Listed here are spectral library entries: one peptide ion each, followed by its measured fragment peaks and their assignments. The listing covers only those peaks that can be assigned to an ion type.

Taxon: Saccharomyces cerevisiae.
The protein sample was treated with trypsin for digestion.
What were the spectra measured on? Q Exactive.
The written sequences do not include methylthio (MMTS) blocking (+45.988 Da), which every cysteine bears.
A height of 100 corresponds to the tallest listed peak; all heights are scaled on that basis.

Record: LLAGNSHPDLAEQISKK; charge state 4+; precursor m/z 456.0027
  {129.102, 100} = y1-H2O
  {130.086, 21} = y1-NH3
  {147.112, 45} = y1
  {199.179, 64} = a2
  {227.174, 22} = b2
  {362.236, 17} = y3
  {475.322, 17} = y4
  {586.348, 17} = y5-NH3
  {732.422, 8} = y6
  {762.394, 23} = y14 2+
  {916.543, 8} = y8
  {1128.618, 27} = y10
Assignment confidence: confident, 99%

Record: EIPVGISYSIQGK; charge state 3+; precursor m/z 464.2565
  {101.071, 23} = immonium Q
  {102.055, 25} = a1
  {129.102, 76} = y1-H2O
  {130.086, 38} = y1-NH3
  {136.075, 100} = immonium Y
  {147.112, 52} = y1
  {187.108, 12} = y2-NH3
  {204.135, 8} = y2
  {215.139, 43} = a2
  {243.134, 7} = b2
  {254.149, 33} = int(PVG)
  {315.166, 7} = y3-NH3
  {332.191, 11} = y3
  {458.247, 9} = p-H2O 3+
  {496.276, 8} = b5
  {532.308, 31} = y5
Assignment confidence: confident, 99%